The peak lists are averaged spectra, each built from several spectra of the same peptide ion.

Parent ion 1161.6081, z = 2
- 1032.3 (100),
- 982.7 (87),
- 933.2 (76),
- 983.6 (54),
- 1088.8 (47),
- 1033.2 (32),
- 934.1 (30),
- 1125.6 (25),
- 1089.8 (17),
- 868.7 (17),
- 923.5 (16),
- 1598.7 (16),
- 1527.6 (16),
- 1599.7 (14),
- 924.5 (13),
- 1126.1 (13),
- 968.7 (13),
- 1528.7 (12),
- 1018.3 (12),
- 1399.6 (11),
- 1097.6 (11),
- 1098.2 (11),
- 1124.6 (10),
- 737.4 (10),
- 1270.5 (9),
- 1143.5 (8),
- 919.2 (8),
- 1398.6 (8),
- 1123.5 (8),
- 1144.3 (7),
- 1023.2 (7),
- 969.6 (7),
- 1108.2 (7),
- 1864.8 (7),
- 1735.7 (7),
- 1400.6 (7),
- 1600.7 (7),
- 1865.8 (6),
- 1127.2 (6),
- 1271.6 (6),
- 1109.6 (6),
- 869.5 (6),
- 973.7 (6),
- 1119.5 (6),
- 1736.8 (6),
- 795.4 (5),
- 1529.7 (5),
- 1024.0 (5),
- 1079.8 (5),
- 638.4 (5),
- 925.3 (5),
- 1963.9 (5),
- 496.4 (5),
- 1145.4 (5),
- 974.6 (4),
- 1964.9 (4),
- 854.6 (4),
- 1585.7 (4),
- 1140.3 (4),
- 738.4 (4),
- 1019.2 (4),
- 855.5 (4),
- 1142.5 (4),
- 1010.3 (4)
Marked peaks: 1032.3 is b19²⁺; 982.7 is b18²⁺; 933.2 is b17²⁺; 1088.8 is b20²⁺; 868.7 is b16²⁺; 923.5 is b9; 1598.7 is b15; 1527.6 is b14; 1599.7 is b15 iso1; 1399.6 is y12; 737.4 is b7; 1270.5 is b12; 1398.6 is b13; 1123.5 is b11; 1864.8 is b17; 1735.7 is b16; 1400.6 is y12 iso1; 1865.8 is b17 iso1; 1271.6 is b12 iso1; 1736.8 is b16 iso1; 795.4 is y7; 638.4 is b6; 1963.9 is b18; 1964.9 is b18 iso1; 1585.7 is y14; 738.4 is b7 iso1; 1010.3 is b10
Rank 1: Q[-17.0265]RVEAAVGESLFQEAHEVVLK, 0.99
Modified residues: cyclisation to pyroglutamate on Q1
Elemental formula: C103H164N28O33
Cleavages seen: 14 of 20

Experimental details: Origin (species): Rattus norvegicus. Fragment ions were generated by CID. MS2 resolution: low (0.5 m/z tolerance).